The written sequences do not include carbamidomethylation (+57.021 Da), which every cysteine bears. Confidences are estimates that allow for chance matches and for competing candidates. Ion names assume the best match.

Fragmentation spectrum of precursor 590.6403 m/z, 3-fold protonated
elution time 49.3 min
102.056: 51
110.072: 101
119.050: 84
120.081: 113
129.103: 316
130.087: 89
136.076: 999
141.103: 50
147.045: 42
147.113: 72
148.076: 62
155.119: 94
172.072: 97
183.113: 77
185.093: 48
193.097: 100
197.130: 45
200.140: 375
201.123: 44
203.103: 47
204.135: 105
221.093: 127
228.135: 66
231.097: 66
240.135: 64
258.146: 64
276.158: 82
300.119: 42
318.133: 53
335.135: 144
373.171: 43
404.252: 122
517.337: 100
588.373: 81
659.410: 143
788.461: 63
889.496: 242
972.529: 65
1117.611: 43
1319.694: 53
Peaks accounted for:
  110.07 imm(H)
  120.08 imm(F)
  129.10 y_1-H2O
  130.09 y_1-NH3
  147.11 y_1
  200.14 a_2
  204.14 y_2
  228.14 b_2
  972.53 y_10
What it could be:
  NIFQSAHPVAMADAIGK | probable, 90%
Elemental formula: C78H124N22O23S | Calculated mass: 1768.8930 Da | Share of listed intensity explained: 28% | Bond coverage: 4 of 16 | Protein match: Autoinducer 2 aldolase (HMPREF9195_00530, A0AA87NNM2) | Position in protein: 256-272 | Precursor neutral mass: 1768.899 Da | Order taken from the database: N1-I2, F3-H7, P8-I15
Probable second peptide in the scan: YGNLTTDITEAALKEK/3 at m/z 589.65, with b_2 221.09, y_2 276.16, b_3 335.14, y_3 404.25, y_4 517.34, y_5 588.37, y_6 659.41, y_8 889.50, y_10 1117.61

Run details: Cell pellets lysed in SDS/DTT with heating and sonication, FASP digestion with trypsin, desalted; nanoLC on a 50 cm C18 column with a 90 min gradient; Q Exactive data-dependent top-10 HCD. Digestion of the proteins employed trypsin. The peptides were measured on Q Exactive.